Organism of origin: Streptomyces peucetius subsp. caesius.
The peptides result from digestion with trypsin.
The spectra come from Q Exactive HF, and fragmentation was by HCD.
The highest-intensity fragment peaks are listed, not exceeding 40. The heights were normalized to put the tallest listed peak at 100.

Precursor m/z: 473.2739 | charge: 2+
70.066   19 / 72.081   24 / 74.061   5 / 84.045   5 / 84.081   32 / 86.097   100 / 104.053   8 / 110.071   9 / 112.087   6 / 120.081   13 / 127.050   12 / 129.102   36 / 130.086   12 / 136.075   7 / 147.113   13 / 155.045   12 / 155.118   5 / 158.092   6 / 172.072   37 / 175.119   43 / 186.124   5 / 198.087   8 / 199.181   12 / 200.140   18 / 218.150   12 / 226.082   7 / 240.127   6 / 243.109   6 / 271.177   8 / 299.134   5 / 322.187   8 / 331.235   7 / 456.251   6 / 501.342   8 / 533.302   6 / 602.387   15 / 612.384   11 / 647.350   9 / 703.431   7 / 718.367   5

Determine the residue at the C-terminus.
That is lysine (K).

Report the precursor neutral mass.
The expression (m/z − 1.00728) × 2 evaluates to 944.533 Da.

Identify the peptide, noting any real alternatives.
1. GNATTGLLAK, probability 99%

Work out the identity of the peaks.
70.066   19 [none] / 72.081   24 [none] / 74.061   5 [immonium T] / 84.045   5 [none] / 84.081   32 [immonium K-NH3] / 86.097   100 [immonium L/I] / 104.053   8 [none] / 110.071   9 [none] / 112.087   6 [none] / 120.081   13 [none] / 127.050   12 [none] / 129.102   36 [y1-H2O] / 130.086   12 [y1-NH3] / 136.075   7 [none] / 147.113   13 [y1] / 155.045   12 [b2-NH3] / 155.118   5 [none] / 158.092   6 [none] / 172.072   37 [b2] / 175.119   43 [none] / 186.124   5 [none] / 198.087   8 [none] / 199.181   12 [none] / 200.140   18 [y2-H2O] / 218.150   12 [y2] / 226.082   7 [b3-NH3] / 240.127   6 [none] / 243.109   6 [b3] / 271.177   8 [none] / 299.134   5 [none] / 322.187   8 [none] / 331.235   7 [y3] / 456.251   6 [none] / 501.342   8 [y5] / 533.302   6 [none] / 602.387   15 [y6] / 612.384   11 [none] / 647.350   9 [none] / 703.431   7 [y7] / 718.367   5 [none]